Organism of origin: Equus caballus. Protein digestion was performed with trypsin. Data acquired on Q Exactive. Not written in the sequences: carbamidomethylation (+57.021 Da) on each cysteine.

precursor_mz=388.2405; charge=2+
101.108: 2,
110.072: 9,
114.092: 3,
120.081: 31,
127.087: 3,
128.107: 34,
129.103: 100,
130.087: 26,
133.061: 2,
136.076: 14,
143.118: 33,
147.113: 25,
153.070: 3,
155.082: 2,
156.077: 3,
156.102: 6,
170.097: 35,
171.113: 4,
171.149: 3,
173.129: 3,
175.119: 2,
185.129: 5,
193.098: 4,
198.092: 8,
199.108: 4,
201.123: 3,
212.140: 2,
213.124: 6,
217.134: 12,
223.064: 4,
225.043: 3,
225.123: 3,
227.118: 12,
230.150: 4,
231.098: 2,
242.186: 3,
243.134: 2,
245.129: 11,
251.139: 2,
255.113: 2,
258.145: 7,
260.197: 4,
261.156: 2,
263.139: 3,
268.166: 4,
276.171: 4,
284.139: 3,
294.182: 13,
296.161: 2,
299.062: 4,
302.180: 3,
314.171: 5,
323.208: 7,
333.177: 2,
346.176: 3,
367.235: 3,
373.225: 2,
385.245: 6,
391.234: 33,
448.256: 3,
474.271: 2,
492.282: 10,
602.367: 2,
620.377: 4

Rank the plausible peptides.
1. LAVTPFK | 0.99

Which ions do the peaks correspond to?
101.108 is imm(K); 120.081 is imm(F); 129.103 is y1-H2O; 130.087 is y1-NH3; 147.113 is y1; 185.129 is b2; 276.171 is y2-H2O; 294.182 is y2; 346.176 is TPF internal; 367.235 is b4-H2O; 373.225 is y3-H2O; 385.245 is b4; 391.234 is y3; 474.271 is y4-H2O; 492.282 is y4

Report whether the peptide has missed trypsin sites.
None present.

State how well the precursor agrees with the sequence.
Calculation gives m/z 388.2393, hence an error of +3.2 ppm.

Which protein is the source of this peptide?
Thymopoietin (TMPO, A0A5F5PV98), residues 652 to 658.

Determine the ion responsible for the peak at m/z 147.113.
Peak at m/z 147.113, assigned y1: the last residue (K), charge 1+.